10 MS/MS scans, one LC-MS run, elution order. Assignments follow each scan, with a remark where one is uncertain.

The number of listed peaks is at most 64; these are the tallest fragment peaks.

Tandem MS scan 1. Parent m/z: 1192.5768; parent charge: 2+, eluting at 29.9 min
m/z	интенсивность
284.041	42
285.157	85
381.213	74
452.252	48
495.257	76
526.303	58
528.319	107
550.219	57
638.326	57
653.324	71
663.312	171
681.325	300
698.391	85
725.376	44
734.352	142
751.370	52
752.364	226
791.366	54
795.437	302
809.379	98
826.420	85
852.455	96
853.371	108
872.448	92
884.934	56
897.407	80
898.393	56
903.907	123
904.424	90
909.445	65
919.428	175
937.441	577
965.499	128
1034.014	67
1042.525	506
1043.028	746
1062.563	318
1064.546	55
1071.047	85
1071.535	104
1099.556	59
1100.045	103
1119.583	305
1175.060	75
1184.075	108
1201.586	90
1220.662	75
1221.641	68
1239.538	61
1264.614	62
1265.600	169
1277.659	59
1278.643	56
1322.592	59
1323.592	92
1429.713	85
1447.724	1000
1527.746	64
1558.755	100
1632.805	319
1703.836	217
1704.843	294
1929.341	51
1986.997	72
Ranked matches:
* GEGGPP[Oxidation]GIAGQP[Oxidation]GGTGPP[Oxidation]GPP[Oxidation]GPQGVK (70%)
* something unlisted (30%)
Fragment assignments: y16 at 1447.724, y23^2 isotope at 1043.028, b11 at 937.441, y23^2 at 1042.525, y18 at 1632.805, y11 at 1062.563, y12 at 1119.583, y8 at 795.437, b8 at 681.325, y19 isotope at 1704.843, b9 at 752.364, y19 at 1703.836, b11-18 at 919.428, b8-18 at 663.312, b15 at 1265.600, b9-18 at 734.352, y10 at 965.499, p-17^2 at 1184.075, y5 at 528.319, y17-17 at 1558.755, b10 at 809.379, y9 at 852.455, b16 isotope at 1323.592, y7 at 698.391, y24^2 at 1071.047, y16-18 at 1429.713, QGV internal at 285.157, PP[Oxidation]GI internal at 381.213, y22 at 1986.997, a8 at 653.324, y23-17^2 at 1034.014, a11 at 909.445, y25^2 at 1099.556, b16 at 1322.592, y14 at 1277.659, b7-18 at 550.219, b10-18 at 791.366, PP[Oxidation]GIA internal at 452.252

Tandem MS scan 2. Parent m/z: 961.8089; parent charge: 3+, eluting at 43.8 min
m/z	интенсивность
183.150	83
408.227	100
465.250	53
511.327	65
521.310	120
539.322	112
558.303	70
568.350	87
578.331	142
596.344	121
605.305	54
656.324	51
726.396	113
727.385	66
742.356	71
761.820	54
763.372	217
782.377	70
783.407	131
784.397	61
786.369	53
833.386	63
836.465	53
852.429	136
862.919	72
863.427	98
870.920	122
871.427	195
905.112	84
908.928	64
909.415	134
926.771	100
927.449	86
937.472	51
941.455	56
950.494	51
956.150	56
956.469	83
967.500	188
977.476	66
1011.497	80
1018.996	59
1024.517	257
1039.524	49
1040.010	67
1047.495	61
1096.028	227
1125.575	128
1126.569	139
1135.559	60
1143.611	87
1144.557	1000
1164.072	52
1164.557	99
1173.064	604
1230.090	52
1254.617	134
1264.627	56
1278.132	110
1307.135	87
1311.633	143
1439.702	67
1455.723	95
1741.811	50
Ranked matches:
* GLTGPIGPPGP[Oxidation]AGAP[Oxidation]GDKGETGPSGPAGPTGAR (45%)
* GLTGPIGPP[Oxidation]GPAGAP[Oxidation]GDKGETGPSGPAGPTGAR (15%)
* something unlisted (40%)
The doubt is over which residue is modified.
Fragment assignments for the leading candidate: y26^2 at 1144.557, y27^2 at 1173.064, y12 at 1024.517, y25^2 at 1096.028, b20-17^2 at 871.427, y11 at 967.500, y15 at 1311.633, b7-18 at 578.331, y13 isotope at 1126.569, y10-18 at 852.429, y14 at 1254.617, y9 at 783.407, y13 at 1125.575, b7 at 596.344, b6-18 at 521.310, y8 at 726.396, b6 at 539.322, y29^2 at 1278.132, b5-18 at 408.227, y27-17^2 at 1164.557, y19^2 isotope at 863.427, a7 at 568.350, y31^3 at 905.112, y19^2 at 862.919, y6 at 558.303, a6 at 511.327, y24^2 at 1047.495, y26-18^2 at 1135.559, y23^2 at 1018.996, p-17^3 at 956.150, y27-18^2 at 1164.072, y15^2 at 656.324

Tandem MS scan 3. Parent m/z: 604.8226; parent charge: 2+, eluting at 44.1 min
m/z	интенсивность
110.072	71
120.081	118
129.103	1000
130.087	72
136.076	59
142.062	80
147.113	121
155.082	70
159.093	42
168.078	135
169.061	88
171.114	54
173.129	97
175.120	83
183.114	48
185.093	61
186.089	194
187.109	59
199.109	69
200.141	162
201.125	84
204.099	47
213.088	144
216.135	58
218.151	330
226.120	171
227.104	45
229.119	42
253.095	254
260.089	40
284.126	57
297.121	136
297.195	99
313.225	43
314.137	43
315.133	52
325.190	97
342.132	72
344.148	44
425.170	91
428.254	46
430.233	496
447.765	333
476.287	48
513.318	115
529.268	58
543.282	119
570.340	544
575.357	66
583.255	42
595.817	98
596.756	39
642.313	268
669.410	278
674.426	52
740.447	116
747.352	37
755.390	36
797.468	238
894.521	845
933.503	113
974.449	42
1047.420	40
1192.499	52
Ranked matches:
* [Formyl]-TGQPGAVGPAGIR (55%)
* T[Formyl]GQPGAVGPAGIR (25%)
* something unlisted (20%)
The doubt is over which residue is modified.
Fragment assignments for the leading candidate: y10 at 894.521, y6 at 570.340, y10^2 at 447.765, y7 at 669.410, y9 at 797.468, PGA internal at 226.120, b3-18 at 297.121, y8 at 740.447, y5 at 513.318, p-18^2 at 595.817, PGAV internal at 325.190, b2-18 at 169.061, y1 at 175.120, b3 at 315.133

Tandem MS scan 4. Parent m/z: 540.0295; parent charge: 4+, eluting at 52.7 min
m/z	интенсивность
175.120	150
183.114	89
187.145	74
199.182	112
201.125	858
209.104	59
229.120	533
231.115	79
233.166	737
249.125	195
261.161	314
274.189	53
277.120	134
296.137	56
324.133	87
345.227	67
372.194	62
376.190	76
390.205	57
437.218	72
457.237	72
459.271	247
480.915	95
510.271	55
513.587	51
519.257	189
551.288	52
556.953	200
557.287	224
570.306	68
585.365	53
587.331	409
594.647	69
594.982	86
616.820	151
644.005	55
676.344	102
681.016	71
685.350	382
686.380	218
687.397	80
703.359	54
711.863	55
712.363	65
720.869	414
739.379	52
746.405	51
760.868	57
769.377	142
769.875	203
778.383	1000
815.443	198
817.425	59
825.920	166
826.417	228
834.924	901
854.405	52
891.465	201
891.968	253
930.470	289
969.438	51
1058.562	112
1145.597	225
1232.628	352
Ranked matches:
* VEFLLN[Deamidated]AHSSKDEVQNAVR (99%)
Fragment assignments: y14^2 at 778.383, y15^2 at 834.924, a2 at 201.125, FL-28 internal at 233.166, b2 at 229.120, y13^2 at 720.869, y5 at 587.331, y12^2 at 685.350, y11 at 1232.628, FL internal at 261.161, y8 at 930.470, y16^2 isotope at 891.968, y4 at 459.271, y15-17^2 at 826.417, y10 at 1145.597, y15^3 isotope at 557.287, y14-17^2 at 769.875, y16^2 at 891.465, y15^3 at 556.953, y7 at 815.443, EF-28 internal at 249.125, y14^3 at 519.257, y15-18^2 at 825.920, y11^2 at 616.820, y1 at 175.120, y14-18^2 at 769.377, EF internal at 277.120, y9 at 1058.562, y12-18^2 at 676.344, y13^3 at 480.915, N[Deamidated]AH internal at 324.133, y16^3 isotope at 594.982, b3 at 376.190, LN[Deamidated]AH internal at 437.218, y12^3 at 457.237, y16^3 at 594.647, y5-17 at 570.306, y3 at 345.227, y13-18^2 isotope at 712.363, EFL-18 internal at 372.194, AH internal at 209.104, EFL internal at 390.205, AHS internal at 296.137, y13-18^2 at 711.863, y2 at 274.189

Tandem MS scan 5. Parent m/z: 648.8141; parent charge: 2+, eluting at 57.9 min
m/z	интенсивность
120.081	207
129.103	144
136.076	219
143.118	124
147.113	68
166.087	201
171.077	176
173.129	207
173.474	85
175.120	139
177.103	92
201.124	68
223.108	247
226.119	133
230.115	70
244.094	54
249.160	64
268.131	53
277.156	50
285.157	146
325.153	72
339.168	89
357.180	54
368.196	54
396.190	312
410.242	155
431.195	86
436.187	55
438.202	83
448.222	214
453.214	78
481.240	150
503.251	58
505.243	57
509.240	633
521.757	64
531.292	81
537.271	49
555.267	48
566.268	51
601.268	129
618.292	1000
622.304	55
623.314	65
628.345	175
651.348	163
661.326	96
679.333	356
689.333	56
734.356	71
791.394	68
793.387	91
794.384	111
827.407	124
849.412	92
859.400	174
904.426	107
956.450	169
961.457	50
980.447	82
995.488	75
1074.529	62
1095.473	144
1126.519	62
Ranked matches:
* GLP[Oxidation]GPP[Oxidation]GP[Oxidation]QGESR (40%)
* something unlisted (60%)
Fragment assignments: y4 at 448.222, y8 at 859.400, y9 at 956.450, y1 at 175.120, a2 at 143.118, b9 at 849.412, y4-17 at 431.195, y11 at 1126.519, y6 at 689.333

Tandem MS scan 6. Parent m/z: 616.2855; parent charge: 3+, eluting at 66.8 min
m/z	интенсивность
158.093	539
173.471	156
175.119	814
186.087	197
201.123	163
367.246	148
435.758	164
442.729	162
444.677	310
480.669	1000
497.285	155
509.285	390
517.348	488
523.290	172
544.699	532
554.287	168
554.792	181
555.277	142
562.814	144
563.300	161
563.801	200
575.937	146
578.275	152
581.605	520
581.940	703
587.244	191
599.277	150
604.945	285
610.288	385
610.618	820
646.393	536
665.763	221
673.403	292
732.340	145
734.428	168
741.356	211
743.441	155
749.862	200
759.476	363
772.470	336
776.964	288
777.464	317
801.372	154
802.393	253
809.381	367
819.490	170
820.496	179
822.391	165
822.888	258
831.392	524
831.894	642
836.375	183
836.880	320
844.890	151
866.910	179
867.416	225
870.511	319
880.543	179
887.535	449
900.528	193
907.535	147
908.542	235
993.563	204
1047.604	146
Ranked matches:
* NAYEESLDQLETLKR plus a calcium ion in place of two protons (+37.947 Da), site not determined (90%)
Fragment assignments: p-17^3 at 610.618, y1 at 175.119, y13^2 isotope at 831.894, a2 at 158.093, y5 at 646.393, y13^2 at 831.392, y4 at 517.348, y7 at 887.535, p-18^3 at 610.288, y6 at 759.476, b14^2 at 836.880, y7-17 at 870.511, y13-17^2 at 822.888, y14^2 isotope at 867.416, y12^2 at 749.862, b2 at 186.087, y14^2 at 866.910, y13-18^2 at 822.391, y7-17^2 at 435.758, y14^3 at 578.275

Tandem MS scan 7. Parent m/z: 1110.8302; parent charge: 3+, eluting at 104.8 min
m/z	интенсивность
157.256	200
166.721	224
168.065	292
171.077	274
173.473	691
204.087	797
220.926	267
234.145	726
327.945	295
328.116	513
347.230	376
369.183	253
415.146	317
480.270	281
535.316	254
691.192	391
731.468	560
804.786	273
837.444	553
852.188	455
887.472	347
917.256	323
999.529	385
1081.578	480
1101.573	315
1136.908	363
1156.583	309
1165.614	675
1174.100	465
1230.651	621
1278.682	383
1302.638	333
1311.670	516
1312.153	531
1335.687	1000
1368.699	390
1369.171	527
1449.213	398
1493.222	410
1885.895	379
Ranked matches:
* ESESC[Carboxymethyl]DC[Carboxymethyl]LQGFQLTHSLGGGTGSGMGTLLISK isolated at M+1 (60%)
* ESESC[Carboxymethyl]DC[Carboxymethyl]LQ[Deamidated]GFQLTHSLGGGTGSGMGTLLISK (20%)
* ESESC[Carboxymethyl]DC[Carboxymethyl]LQGFQ[Deamidated]LTHSLGGGTGSGMGTLLISK (10%)
The extra dalton could be deamidation or an isotope peak.
Fragment assignments for the leading candidate: y15 at 1335.687, y2 at 234.145, y24-17^2 at 1165.614, y25^2 at 1230.651, y7 at 731.468, b3-18 at 328.116, y22^2 at 1081.578, y24^2 at 1174.100, b7-18 at 852.188, b6-18 at 691.192, y21-17^2 at 999.529, y14 at 1278.682, y3 at 347.230, y19^2 at 887.472, y26-17^2 at 1302.638, b4-18 at 415.146, y23-17^2 at 1101.573

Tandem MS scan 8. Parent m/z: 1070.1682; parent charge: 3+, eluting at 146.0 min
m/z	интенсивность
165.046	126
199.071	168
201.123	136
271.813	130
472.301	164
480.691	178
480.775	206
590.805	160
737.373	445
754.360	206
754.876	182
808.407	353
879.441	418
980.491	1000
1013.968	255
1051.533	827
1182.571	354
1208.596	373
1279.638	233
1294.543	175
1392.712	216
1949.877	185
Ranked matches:
* DIK[Carboxymethyl]EKLC[Carboxymethyl]YVALDFENEMATAASSSSLEK (20%)
* DIKEK[Carboxymethyl]LC[Carboxymethyl]YVALDFENEMATAASSSSLEK (20%)
* something unlisted (60%)
The doubt is over which residue is modified.
Fragment assignments for the leading candidate: y10 at 980.491, y11 at 1051.533, y7 at 737.373, y9 at 879.441, b9 at 1208.596, y12 at 1182.571, y8 at 808.407, b16^2 at 1013.968, b10 at 1279.638, b11 at 1392.712, b12^2 at 754.360, a2 at 201.123

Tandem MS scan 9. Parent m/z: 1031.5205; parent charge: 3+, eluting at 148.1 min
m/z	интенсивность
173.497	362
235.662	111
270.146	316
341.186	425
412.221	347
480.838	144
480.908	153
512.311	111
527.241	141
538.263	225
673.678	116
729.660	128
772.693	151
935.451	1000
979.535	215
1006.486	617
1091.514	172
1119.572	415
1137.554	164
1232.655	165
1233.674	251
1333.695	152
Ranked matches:
* [Formyl]-AAVAASGLNTLLEGDGQYTLLAPTNEAFEK (40%)
* something unlisted (60%)
Fragment assignments: y8 at 935.451, y9 at 1006.486, b4 at 341.186, y10 at 1119.572, b5 at 412.221, b3 at 270.146, b7-18 at 538.263, y11 at 1232.655, y12 at 1333.695

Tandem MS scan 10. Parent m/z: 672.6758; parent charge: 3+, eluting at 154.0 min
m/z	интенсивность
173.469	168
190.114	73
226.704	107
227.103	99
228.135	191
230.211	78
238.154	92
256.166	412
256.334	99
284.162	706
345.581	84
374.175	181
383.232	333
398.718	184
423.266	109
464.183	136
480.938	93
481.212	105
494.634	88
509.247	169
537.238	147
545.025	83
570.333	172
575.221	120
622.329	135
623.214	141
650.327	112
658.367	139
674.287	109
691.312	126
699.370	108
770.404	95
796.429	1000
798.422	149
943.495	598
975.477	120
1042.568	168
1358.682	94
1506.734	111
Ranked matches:
* [Formyl]-VGVVQFSNDVFPEFYLK (85%)
* something unlisted (15%)
Fragment assignments: y6 at 796.429, b3 at 284.162, y7 at 943.495, a3 at 256.166, b4 at 383.232, VQ internal at 228.135, y6^2 at 398.718, FPE internal at 374.175, y4 at 570.333, y8 at 1042.568, PEFY internal at 537.238, b6 at 658.367, FSND internal at 464.183, PEFYL internal at 650.327, y3 at 423.266, y5 at 699.370, PE internal at 227.103, y11 at 1358.682

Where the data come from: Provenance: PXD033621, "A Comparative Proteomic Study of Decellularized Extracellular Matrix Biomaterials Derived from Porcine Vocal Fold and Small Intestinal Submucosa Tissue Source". The sample was prepared from Sus scrofa. Conditions of this sample: material: vocal fold; treatment: decellularized. The protein sample was treated with trypsin for digestion. Acquired on Orbitrap Fusion.